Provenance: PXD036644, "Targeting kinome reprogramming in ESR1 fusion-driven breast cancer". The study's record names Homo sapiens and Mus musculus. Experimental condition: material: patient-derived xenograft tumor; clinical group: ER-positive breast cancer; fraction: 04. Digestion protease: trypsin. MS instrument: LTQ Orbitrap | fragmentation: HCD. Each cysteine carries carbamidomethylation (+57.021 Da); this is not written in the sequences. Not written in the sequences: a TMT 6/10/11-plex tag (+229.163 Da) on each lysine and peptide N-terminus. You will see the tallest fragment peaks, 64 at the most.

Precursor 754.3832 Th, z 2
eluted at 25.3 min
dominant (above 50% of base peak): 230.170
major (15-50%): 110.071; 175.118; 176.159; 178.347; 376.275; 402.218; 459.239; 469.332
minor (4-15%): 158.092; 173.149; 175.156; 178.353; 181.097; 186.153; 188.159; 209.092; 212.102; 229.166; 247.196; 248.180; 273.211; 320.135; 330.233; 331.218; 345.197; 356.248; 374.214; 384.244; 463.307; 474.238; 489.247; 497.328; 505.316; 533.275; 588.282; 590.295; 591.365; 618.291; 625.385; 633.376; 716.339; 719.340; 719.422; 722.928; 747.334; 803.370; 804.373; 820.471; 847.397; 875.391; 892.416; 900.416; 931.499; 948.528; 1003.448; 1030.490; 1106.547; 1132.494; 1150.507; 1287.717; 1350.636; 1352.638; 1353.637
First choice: GDSEEQQEK (confidence 99%)
Formula: C56[13C]8H104N14[15N]2O25; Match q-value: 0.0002; From protein: AT-rich interactive domain-containing protein 1B (ARID1B, Q8NFD5); Neutral mass: 1506.752 Da; Order taken from the database: G1-D2
Peak labels: [(230.170, "tag ion"), (376.275, "y1"), (402.218, "b2"), (875.391, "b6"), (719.340, "a5"), (747.334, "b5"), (618.291, "b4"), (505.316, "y2"), (1106.547, "y7"), (1003.448, "b7"), (847.397, "a6"), (1132.494, "b8"), (590.295, "a4"), (633.376, "y3"), (489.247, "b3")]